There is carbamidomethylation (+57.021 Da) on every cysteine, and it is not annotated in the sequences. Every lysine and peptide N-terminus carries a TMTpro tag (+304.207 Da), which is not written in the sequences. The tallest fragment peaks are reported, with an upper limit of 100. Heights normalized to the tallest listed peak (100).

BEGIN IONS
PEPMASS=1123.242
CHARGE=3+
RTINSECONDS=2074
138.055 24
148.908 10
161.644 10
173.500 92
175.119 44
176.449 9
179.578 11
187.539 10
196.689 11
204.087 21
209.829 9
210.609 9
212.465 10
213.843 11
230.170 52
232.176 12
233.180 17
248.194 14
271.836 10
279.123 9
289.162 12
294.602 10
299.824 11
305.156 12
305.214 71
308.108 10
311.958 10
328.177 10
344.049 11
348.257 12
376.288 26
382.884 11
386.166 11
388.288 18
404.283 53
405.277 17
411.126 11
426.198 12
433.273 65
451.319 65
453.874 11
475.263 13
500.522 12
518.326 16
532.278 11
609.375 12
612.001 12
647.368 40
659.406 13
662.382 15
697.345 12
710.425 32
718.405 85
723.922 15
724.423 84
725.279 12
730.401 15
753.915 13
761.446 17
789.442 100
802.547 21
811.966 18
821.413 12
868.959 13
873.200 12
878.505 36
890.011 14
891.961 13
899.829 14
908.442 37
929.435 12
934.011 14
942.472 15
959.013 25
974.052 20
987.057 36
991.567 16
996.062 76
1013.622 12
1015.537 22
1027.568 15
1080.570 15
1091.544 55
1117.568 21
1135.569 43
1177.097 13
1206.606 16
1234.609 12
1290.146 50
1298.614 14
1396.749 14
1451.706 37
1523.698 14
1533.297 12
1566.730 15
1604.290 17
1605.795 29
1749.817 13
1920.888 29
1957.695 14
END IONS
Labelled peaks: 789.44 is b5 | 718.41 is b4 | 724.42 is b8^2+ | 305.21 is whole tag | 404.28 is b1 | 1290.15 is y23^2+ | 175.12 is y1 | 1135.57 is y12 | 647.37 is b3 | 1451.71 is y16 | 908.44 is y9 | 1920.89 is y20 | 376.29 is a1 | 959.01 is b12^2+ | 1015.54 is b7 | 1117.57 is p-NH3^3+ | 761.45 is a5 | 518.33 is b2 | 1206.61 is y13 | 1566.73 is y17 | 475.26 is y4 | 1177.10 is y21^2+ | 659.41 is PEK internal | 289.16 is y2 | 821.41 is y8 | 386.17 is NEAA internal
Putative peptide: VNEAAPEKPQEDSGTAGGISSTSASVNR
Chance of being right: 99%
Theoretical neutral mass: 3366.7149 Da
Share of listed intensity explained: 40%
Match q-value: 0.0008
Taxon: Rattus norvegicus
Residues whose order the peaks leave open: P6-E7, P9-E11, S13-T15, G17-I19, S21-A24, S25-V26

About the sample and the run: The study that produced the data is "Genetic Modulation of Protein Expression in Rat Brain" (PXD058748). The specimen is from Rattus norvegicus. Protein digestion was performed with trypsin. Spectra from Orbitrap Fusion, fragmentation method HCD.